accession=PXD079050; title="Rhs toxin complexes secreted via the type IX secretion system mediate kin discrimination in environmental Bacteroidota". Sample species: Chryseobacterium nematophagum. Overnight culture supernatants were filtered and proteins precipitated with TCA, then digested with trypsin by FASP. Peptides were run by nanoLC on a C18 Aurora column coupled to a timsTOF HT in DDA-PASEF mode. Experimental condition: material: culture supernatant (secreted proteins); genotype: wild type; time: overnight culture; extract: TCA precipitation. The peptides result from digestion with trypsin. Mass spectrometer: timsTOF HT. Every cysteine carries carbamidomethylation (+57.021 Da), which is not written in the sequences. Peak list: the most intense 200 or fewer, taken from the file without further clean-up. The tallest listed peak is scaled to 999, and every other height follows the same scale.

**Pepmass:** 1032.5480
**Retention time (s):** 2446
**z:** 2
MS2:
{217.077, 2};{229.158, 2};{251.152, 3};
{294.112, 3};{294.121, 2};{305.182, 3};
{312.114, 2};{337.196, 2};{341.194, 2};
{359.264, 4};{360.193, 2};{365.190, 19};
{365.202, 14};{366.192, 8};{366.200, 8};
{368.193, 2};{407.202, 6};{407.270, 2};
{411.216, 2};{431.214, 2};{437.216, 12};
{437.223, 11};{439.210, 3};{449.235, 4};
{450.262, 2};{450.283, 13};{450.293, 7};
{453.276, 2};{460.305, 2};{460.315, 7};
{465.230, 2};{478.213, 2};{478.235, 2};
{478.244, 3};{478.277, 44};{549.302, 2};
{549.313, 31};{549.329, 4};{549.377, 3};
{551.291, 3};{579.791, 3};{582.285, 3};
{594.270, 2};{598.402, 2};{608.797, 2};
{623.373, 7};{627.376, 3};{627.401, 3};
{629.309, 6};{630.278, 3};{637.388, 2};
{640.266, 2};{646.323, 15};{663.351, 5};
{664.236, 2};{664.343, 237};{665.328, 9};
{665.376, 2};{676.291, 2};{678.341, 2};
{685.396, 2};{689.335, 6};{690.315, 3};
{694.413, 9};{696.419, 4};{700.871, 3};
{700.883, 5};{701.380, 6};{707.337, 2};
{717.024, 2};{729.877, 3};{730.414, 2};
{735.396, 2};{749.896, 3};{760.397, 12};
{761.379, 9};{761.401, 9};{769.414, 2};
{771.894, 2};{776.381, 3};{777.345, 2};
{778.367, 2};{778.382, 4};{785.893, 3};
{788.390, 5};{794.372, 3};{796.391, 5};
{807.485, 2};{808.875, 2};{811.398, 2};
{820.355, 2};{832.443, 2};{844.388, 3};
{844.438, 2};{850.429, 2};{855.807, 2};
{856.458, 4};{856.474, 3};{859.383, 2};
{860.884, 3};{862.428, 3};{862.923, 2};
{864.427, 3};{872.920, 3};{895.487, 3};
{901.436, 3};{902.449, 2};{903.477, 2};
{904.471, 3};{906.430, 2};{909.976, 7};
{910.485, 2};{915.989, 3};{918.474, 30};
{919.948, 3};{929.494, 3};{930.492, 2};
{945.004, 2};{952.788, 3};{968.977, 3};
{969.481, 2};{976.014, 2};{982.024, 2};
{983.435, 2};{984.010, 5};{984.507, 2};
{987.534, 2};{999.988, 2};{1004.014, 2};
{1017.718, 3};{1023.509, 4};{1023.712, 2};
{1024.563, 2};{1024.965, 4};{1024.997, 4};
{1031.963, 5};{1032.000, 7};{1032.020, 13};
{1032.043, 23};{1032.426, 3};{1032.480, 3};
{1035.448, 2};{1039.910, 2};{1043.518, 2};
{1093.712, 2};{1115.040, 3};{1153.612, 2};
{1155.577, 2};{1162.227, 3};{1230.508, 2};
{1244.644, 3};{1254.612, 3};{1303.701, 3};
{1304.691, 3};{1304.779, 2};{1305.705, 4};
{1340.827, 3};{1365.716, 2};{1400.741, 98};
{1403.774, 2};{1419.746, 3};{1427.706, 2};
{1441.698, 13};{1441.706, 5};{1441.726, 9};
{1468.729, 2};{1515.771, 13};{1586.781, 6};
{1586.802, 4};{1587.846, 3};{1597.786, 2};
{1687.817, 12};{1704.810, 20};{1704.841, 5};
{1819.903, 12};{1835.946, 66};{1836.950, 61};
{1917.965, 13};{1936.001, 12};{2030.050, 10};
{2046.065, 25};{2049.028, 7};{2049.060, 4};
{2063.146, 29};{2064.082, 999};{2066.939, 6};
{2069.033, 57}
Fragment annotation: no ion series assigned
Peptide call: no peptide assigned